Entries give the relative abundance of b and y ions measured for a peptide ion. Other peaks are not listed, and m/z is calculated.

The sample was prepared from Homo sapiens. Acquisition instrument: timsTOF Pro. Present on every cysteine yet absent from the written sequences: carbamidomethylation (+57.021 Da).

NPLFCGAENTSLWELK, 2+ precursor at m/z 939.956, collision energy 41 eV
632.286 (rel. int. 1.00) b5
325.187 (rel. int. 0.84) b3
472.255 (rel. int. 0.65) b4
688.403 (rel. int. 0.41) y5
575.319 (rel. int. 0.35) y4
1304.594 (rel. int. 0.29) b12
889.387 (rel. int. 0.28) b8
389.239 (rel. int. 0.27) y3
212.103 (rel. int. 0.22) b2
1190.605 (rel. int. 0.19) y10
1667.810 (rel. int. 0.18) y14
260.197 (rel. int. 0.18) y2
1119.568 (rel. int. 0.18) y9
1104.478 (rel. int. 0.18) b10
1247.627 (rel. int. 0.18) y11
990.525 (rel. int. 0.17) y8
1407.657 (rel. int. 0.16) y12
760.345 (rel. int. 0.16) b7
1619.716 (rel. int. 0.16) b14
775.435 (rel. int. 0.15) y6
1490.673 (rel. int. 0.14) b13
1191.510 (rel. int. 0.14) b11
1554.726 (rel. int. 0.12) y13
689.308 (rel. int. 0.09) b6
876.483 (rel. int. 0.09) y7
1003.430 (rel. int. 0.05) b9

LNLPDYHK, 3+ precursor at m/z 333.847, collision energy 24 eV
281.635 (rel. int. 1.00) y4++
284.172 (rel. int. 0.89) y2
659.315 (rel. int. 0.74) y5
447.235 (rel. int. 0.73) y3
562.262 (rel. int. 0.19) y4

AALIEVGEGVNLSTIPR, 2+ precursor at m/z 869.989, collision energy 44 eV
956.552 (rel. int. 1.00) y9
573.336 (rel. int. 0.72) y5
498.292 (rel. int. 0.69) b5
1142.616 (rel. int. 0.62) y11
369.250 (rel. int. 0.55) b4
256.166 (rel. int. 0.51) b3
1241.685 (rel. int. 0.50) y12
686.420 (rel. int. 0.46) y6
486.303 (rel. int. 0.41) y4
597.361 (rel. int. 0.37) b6
272.172 (rel. int. 0.37) y2
1166.642 (rel. int. 0.32) b12
800.462 (rel. int. 0.31) y7
939.515 (rel. int. 0.30) b10
899.531 (rel. int. 0.25) y8
1370.727 (rel. int. 0.25) y13
1085.595 (rel. int. 0.23) y10
783.425 (rel. int. 0.22) b8
385.256 (rel. int. 0.12) y3
654.382 (rel. int. 0.12) b7
840.446 (rel. int. 0.11) b9
1354.721 (rel. int. 0.06) b14

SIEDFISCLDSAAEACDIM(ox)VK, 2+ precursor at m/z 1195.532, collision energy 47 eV
1210.544 (rel. int. 1.00) y11
201.123 (rel. int. 0.96) b2
592.261 (rel. int. 0.75) b5
393.217 (rel. int. 0.69) y3
621.328 (rel. int. 0.60) y5
1538.668 (rel. int. 0.57) b14
1438.655 (rel. int. 0.54) y13
445.193 (rel. int. 0.50) b4
1065.492 (rel. int. 0.50) b9
1338.588 (rel. int. 0.47) b12
1123.512 (rel. int. 0.42) y10
981.438 (rel. int. 0.41) y8
792.377 (rel. int. 0.22) b7
852.395 (rel. int. 0.22) y7
705.345 (rel. int. 0.21) b6
1052.475 (rel. int. 0.21) y9
1180.519 (rel. int. 0.21) b10
1325.571 (rel. int. 0.20) y12
1409.625 (rel. int. 0.19) b13
781.358 (rel. int. 0.13) y6
506.301 (rel. int. 0.11) y4
1609.705 (rel. int. 0.11) b15

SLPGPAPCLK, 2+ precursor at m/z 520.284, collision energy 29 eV
517.280 (rel. int. 1.00) y4
420.228 (rel. int. 0.68) y3
742.392 (rel. int. 0.63) y7
839.444 (rel. int. 0.47) y8
685.370 (rel. int. 0.37) y6
260.197 (rel. int. 0.29) y2
298.176 (rel. int. 0.24) b3
620.340 (rel. int. 0.12) b7
588.317 (rel. int. 0.11) y5

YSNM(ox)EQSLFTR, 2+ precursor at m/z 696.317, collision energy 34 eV
751.410 (rel. int. 1.00) y6
423.235 (rel. int. 0.90) y3
769.282 (rel. int. 0.71) b6
276.167 (rel. int. 0.68) y2
536.319 (rel. int. 0.66) y4
1228.563 (rel. int. 0.60) y10
641.224 (rel. int. 0.59) b5
1027.488 (rel. int. 0.57) y8
880.452 (rel. int. 0.43) y7
1141.531 (rel. int. 0.39) y9
623.351 (rel. int. 0.26) y5
365.146 (rel. int. 0.24) b3
251.103 (rel. int. 0.11) b2

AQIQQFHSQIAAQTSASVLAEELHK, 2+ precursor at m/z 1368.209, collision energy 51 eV
938.531 (rel. int. 1.00) y8
655.341 (rel. int. 0.87) y5
1183.632 (rel. int. 0.74) y11
853.432 (rel. int. 0.72) b7
526.298 (rel. int. 0.61) y4
1025.563 (rel. int. 0.56) y9
716.373 (rel. int. 0.16) b6

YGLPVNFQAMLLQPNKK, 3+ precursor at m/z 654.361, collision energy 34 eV
486.303 (rel. int. 1.00) y4
221.092 (rel. int. 0.75) b2
765.927 (rel. int. 0.59) y13++
840.530 (rel. int. 0.50) y7
1042.608 (rel. int. 0.47) y9
716.392 (rel. int. 0.43) y12++
334.176 (rel. int. 0.41) b3
389.251 (rel. int. 0.37) y3
431.229 (rel. int. 0.35) b4
275.208 (rel. int. 0.34) y2
814.453 (rel. int. 0.33) y14++
971.571 (rel. int. 0.30) y8
486.289 (rel. int. 0.17) y8++
727.446 (rel. int. 0.13) y6

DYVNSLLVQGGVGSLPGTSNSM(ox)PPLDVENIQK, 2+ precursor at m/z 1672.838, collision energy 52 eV
631.341 (rel. int. 1.00) y5
730.409 (rel. int. 0.88) y6
692.325 (rel. int. 0.62) b6
388.255 (rel. int. 0.54) y3
275.171 (rel. int. 0.51) y2
845.436 (rel. int. 0.44) y7
492.209 (rel. int. 0.43) b4
805.409 (rel. int. 0.38) b7
1152.626 (rel. int. 0.38) y10
1389.701 (rel. int. 0.35) b14
1302.669 (rel. int. 0.31) b13
1245.647 (rel. int. 0.27) b12
904.477 (rel. int. 0.14) b8

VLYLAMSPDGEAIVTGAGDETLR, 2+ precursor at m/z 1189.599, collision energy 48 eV
778.417 (rel. int. 1.00) b7
633.320 (rel. int. 0.68) y5
560.344 (rel. int. 0.61) b5
1018.516 (rel. int. 0.53) y10
919.448 (rel. int. 0.49) y9
376.223 (rel. int. 0.45) b3
691.385 (rel. int. 0.42) b6
1388.702 (rel. int. 0.38) y14
1360.682 (rel. int. 0.25) b13
1131.600 (rel. int. 0.25) y11
389.251 (rel. int. 0.12) y3